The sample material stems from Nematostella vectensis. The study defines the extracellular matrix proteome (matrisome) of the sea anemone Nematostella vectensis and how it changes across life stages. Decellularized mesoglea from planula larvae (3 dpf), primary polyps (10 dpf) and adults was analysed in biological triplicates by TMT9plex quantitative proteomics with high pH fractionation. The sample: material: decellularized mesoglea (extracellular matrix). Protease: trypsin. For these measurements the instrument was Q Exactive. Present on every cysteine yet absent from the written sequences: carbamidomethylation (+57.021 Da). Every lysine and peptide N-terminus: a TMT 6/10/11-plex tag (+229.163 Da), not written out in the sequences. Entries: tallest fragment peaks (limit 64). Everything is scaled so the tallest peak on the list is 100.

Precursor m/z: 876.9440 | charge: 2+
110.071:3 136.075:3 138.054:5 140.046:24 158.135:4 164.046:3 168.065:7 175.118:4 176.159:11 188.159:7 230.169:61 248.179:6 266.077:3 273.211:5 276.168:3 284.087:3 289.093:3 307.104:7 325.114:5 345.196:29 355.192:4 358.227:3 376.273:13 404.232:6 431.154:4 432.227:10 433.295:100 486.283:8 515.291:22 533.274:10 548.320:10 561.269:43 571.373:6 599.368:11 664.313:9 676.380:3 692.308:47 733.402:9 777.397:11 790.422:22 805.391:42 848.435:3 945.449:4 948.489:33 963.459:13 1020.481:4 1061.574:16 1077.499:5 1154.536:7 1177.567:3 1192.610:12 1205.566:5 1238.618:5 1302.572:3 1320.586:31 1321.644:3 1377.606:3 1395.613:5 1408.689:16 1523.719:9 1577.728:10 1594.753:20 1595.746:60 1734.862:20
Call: DSEMLASGGQDGK
Assignment confidence: very high
Chemical formula: C66[13C]8H123N17[15N]2O27S | Mass error: -1.8 ppm | Explained intensity: 66% | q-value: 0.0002 | From protein: WD40 repeat-containing protein SMU1 (NEMVEDRAFT_v1g185519, A7S4D0) | Protein positions: 275-287
Matched peaks:
230.169  whole tag
345.196  b_1
376.273  y_1
404.232  a_2
432.227  b_2
433.295  y_2
533.274  a_3
548.320  y_3
561.269  b_3
664.313  a_4
676.380  y_4
692.308  b_4
733.402  y_5
777.397  a_5
790.422  y_6
805.391  b_5
945.449  b_7-18
948.489  y_8
963.459  b_7
1020.481  b_8
1061.574  y_9
1077.499  b_9
1177.567  a_10
1192.610  y_10
1205.566  b_10
1302.572  b_11-18
1320.586  b_11
1321.644  y_11
1377.606  b_12
1408.689  y_12